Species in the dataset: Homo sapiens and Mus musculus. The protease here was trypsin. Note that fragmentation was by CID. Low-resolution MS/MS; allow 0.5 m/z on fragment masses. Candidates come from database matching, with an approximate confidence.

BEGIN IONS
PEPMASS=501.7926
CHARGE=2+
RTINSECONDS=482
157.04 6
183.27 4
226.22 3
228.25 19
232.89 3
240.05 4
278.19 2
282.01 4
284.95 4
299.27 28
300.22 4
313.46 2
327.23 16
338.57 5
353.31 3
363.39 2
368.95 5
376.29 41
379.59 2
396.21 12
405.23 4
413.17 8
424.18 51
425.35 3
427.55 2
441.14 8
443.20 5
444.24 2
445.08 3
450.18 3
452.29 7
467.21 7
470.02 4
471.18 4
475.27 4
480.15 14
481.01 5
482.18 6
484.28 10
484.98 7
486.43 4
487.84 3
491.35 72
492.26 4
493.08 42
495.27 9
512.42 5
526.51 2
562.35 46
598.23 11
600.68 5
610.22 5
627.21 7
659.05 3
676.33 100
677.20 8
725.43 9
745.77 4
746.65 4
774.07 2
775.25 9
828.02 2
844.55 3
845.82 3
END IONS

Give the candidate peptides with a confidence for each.
VGAVNADK[TMT6plex] (99%)

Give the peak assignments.
676.33 y4
491.35 y2
424.18 y6(2+) or b5-17
562.35 y3
493.08 precursor-18(2+)
376.29 y1
299.27 a4
228.25 b3
327.23 b4
484.28 a6
775.25 y5
495.27 b6-17
413.17 a5
677.20 y4+i
441.14 b5
627.21 b7
157.04 b2
610.22 b7-17
492.26 y2+i

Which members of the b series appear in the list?
b2, b3, b4, b5 and b7.

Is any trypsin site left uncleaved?
No.

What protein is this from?
Protein disulfide-isomerase A6 (Pdia6, Q922R8, Mus musculus), residues 78 to 85.